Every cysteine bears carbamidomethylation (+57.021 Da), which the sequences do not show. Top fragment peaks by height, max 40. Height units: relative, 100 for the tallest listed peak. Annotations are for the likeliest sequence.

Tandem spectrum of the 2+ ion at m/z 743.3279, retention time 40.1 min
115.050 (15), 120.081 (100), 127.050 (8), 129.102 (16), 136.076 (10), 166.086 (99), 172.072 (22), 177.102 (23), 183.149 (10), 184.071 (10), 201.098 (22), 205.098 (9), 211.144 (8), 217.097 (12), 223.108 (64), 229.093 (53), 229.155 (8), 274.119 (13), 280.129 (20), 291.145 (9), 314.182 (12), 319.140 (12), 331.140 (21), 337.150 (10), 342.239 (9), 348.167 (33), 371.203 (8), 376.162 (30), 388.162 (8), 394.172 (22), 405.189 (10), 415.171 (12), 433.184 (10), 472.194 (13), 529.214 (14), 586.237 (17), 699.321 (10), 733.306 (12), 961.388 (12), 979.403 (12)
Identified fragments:
166.09	y1
223.11	y2
280.13	y3
337.15	y4
394.17	y5
115.05	b2
172.07	b3
229.09	b4
376.16	b5
433.18	b6
979.40	b14
205.10	y2-H2O
319.14	y4-H2O
415.17	b6-H2O
472.19	b7-H2O
529.21	b8-H2O
586.24	b9-H2O
733.31	b10-H2O
961.39	b14-H2O
201.10	a4
348.17	a5
405.19	a6
120.08	immonium F
Top hit: GGGGFGGGGFGGGGIGGGGF
Chance of being right: 99%
Molecular formula: C65H88N20O21 | Calculated monoisotopic mass: 1484.6433 Da | Mass error: -1.4 ppm | Explained intensity: 76% | Bonds covered: 11 of 19 | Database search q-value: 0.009 | Source protein: Keratin, type II cytoskeletal 1 (KRT1, P04264) | Observed mass: 1484.641 Da | Order not shown by the fragments: G7-G14

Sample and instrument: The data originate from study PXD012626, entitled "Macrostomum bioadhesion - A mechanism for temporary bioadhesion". Sample from Macrostomum lignano. For digestion, chymotrypsin was used. The mass spectrometer used was Q Exactive, with HCD as the fragmentation method.